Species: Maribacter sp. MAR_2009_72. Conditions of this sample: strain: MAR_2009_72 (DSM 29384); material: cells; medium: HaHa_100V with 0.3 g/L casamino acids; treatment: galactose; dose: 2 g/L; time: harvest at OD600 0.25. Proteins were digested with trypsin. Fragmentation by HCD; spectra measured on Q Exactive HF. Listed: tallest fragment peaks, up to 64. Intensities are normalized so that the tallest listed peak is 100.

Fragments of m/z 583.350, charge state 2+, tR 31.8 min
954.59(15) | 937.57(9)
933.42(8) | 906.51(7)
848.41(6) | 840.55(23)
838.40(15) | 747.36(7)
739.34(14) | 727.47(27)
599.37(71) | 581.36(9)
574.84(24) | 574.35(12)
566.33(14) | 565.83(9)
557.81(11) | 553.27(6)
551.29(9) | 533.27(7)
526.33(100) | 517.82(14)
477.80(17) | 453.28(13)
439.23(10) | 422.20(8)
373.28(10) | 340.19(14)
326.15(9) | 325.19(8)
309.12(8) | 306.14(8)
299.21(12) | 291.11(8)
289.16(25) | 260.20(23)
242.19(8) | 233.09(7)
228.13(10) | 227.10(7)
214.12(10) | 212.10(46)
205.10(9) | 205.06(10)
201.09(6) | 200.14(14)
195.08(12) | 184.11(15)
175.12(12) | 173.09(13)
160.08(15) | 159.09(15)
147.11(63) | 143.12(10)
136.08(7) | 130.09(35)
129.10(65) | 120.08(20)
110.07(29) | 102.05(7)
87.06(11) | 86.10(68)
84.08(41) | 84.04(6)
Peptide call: NPNLKPELLK
Probability: 0.99
Competing matches: none in contention
Mods: none | Molecular formula: C53H92N14O15 | Share of listed intensity explained: 69% | Backbone bonds with an ion: 8 of 9 | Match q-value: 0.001 | Order not shown by the fragments: P6-E7
Fragment ions: immonium E-H2O (84.04), immonium K-NH3 (84.08), immonium L/I (86.10), a1+ (87.06), immonium E (102.05), y1-H2O+ (129.10), y1-NH3+ (130.09), y1+ (147.11), a2+ (184.11), b2-NH3+ (195.08), int. NL-CO (200.14), b2+ (212.10), int. PE (227.10), int. NL (228.13), y2-H2O+ (242.19), y2+ (260.20), b3-NH3+ (309.12), int. PNL (325.19), b3+ (326.15), int. PEL (340.19), y3+ (373.28), b4-NH3+ (422.20), b4+ (439.23), y8++ (477.80), y9++ (526.33), p-NH3++ (574.84), y5-H2O+ (581.36), y5+ (599.37), y6+ (727.47), y7+ (840.55), b8+ (906.51), y8-NH3+ (937.57), y8+ (954.59)